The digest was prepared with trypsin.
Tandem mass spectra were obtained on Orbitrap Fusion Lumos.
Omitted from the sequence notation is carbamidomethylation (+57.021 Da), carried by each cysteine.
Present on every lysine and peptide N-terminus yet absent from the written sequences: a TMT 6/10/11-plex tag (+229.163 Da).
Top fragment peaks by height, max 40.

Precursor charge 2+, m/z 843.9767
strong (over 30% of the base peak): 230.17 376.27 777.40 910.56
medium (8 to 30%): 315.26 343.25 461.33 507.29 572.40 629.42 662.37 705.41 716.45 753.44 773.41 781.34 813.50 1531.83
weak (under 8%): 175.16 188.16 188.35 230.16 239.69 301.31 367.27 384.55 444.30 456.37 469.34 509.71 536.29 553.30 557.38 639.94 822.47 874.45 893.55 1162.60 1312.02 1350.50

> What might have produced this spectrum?
ITW[+31.9898]DPPSGPVK - 90%

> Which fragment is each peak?
230.17 whole tag | 315.26 a1+ | 343.25 b1+ | 376.27 y1+ | 444.30 b2+ | 572.40 y3+ | 629.42 y4+ | 662.37 b3+ | 716.45 y5+ | 777.40 b4+ | 813.50 y6+ | 874.45 b5+ | 910.56 y7+

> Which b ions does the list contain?
b1, b2, b3, b4 and b5.

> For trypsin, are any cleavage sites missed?
Missed sites: 0.

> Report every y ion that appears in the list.
y1, y3, y4, y5, y6 and y7.